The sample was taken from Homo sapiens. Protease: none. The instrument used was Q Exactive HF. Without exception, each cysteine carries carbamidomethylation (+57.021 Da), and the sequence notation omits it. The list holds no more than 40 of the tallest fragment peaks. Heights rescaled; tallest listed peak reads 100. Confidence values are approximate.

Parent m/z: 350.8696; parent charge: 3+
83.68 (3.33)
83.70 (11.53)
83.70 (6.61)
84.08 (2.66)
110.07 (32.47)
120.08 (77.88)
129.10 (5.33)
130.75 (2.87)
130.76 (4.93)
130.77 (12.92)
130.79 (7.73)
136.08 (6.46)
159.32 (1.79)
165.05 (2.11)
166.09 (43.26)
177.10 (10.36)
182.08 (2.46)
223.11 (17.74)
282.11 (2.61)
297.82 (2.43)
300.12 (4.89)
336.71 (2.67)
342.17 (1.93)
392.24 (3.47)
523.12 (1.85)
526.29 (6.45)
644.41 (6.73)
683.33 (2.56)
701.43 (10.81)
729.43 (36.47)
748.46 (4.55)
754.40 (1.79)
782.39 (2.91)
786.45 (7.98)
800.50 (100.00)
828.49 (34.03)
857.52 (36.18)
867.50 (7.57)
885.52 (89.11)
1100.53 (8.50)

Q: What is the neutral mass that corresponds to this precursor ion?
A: M = (m/z − 1.00728) × 3 = 1049.587 Da.

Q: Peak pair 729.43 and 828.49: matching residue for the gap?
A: The two peaks differ by 99.06; this matches valine (V), residue mass 99.07.

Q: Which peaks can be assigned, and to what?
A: 84.08 (K-NH3 immonium); 110.07 (H immonium); 120.08 (F immonium); 166.09 (y1); 223.11 (y2); 336.71 (b5 2+); 701.43 (a6); 729.43 (b6); 800.50 (a7); 828.49 (b7); 857.52 (a8); 867.50 (b8-H2O); 885.52 (b8)

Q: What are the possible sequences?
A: HKRIHGVGF, almost certain

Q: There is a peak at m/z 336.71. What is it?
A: Peak m/z 336.71 -> b5 2+: the first 5 residues (HKRIH), charge 2+.